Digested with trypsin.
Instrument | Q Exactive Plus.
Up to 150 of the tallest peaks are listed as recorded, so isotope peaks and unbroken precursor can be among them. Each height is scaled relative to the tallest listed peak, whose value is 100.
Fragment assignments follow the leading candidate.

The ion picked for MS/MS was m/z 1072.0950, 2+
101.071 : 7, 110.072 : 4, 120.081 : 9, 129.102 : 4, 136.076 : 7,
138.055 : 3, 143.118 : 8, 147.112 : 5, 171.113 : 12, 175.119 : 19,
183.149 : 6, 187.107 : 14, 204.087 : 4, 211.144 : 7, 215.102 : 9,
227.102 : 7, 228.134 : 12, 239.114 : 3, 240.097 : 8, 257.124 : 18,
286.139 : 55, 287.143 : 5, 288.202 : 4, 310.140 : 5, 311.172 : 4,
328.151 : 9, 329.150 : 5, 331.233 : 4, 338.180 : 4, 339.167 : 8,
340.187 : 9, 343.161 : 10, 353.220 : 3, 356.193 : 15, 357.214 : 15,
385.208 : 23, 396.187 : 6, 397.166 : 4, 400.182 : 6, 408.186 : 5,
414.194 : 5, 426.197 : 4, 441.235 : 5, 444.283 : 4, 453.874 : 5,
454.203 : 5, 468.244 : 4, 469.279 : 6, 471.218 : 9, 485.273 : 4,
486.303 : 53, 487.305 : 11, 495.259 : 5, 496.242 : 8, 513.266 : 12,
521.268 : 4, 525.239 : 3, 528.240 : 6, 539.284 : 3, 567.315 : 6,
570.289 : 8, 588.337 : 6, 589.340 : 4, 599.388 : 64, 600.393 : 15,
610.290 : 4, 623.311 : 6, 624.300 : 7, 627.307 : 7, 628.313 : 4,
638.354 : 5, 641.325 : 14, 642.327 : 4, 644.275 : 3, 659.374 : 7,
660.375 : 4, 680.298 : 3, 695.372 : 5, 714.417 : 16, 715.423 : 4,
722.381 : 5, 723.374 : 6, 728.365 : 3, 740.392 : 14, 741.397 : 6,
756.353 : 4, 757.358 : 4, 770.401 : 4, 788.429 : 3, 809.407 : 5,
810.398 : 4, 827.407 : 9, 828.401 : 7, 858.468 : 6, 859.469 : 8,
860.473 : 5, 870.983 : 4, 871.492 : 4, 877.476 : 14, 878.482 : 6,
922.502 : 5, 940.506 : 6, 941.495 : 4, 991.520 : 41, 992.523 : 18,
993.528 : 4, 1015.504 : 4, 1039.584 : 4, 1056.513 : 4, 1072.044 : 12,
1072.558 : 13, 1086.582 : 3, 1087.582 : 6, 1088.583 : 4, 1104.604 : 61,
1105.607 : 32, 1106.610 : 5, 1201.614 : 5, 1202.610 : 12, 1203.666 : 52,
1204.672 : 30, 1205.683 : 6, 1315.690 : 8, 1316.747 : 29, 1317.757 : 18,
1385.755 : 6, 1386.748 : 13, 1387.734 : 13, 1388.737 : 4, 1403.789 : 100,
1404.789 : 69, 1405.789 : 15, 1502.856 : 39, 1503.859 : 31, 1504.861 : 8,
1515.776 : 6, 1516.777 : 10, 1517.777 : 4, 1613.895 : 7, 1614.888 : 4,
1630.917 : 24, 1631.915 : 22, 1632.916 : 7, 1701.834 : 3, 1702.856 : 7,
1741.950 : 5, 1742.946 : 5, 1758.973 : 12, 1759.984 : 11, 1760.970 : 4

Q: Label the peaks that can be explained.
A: 175.119 (y1); 288.202 (y2); 486.303 (y4); 599.388 (y5); 714.417 (y6); 877.476 (y7); 991.520 (y8); 1104.604 (y9); 1203.666 (y10); 1316.747 (y11); 1403.789 (y12); 1502.856 (y13); 1630.917 (y14); 1758.973 (y15); 171.113 (b2); 286.139 (b3); 385.208 (b4); 513.266 (b5); 641.325 (b6); 740.392 (b7); 940.506 (b9); 1039.584 (b10); 469.279 (y4-NH3); 859.469 (y7-H2O); 1087.582 (y9-NH3); 1613.895 (y14-NH3); 1741.950 (y15-NH3); 870.983 (y15-H2O(2+)); 495.259 (b5-H2O); 496.242 (b5-NH3); 623.311 (b6-H2O); 624.300 (b6-NH3); 722.381 (b7-H2O); 723.374 (b7-NH3); 809.407 (b8-H2O); 810.398 (b8-NH3); 922.502 (b9-H2O); 143.118 (a2); 357.214 (a4); 485.273 (a5); 183.149 (int(LP-CO)); 187.107 (int(VS)); 211.144 (int(LP)); 215.102 (int(DV)); 228.134 (int(VQ)); 257.124 (int(QQ)); 343.161 (int(DVQ)); 356.193 (int(VQQ)); 471.218 (int(DVQQ)); 101.071 (immonium Q); 136.076 (immonium Y); 287.143 (b3+i); 487.305 (y4+i); 600.393 (y5+i); 642.327 (b6+i); 715.423 (y6+i); 741.397 (b7+i); 860.473 (y7-H2O+i); 871.492 (y15-H2O(2+)+i); 878.482 (y7+i); 992.523 (y8+i); 993.528 (y8+2i); 1088.583 (y9-NH3+i); 1105.607 (y9+i); 1106.610 (y9+2i); 1204.672 (y10+i); 1205.683 (y10+2i); 1317.757 (y11+i); 1404.789 (y12+i); 1405.789 (y12+2i); 1503.859 (y13+i); 1504.861 (y13+2i); 1614.888 (y14-NH3+i); 1631.915 (y14+i); 1632.916 (y14+2i); 1742.946 (y15-NH3+i); 1759.984 (y15+i)

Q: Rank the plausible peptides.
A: GIDVQQVSLVINYDLPTLR [99%]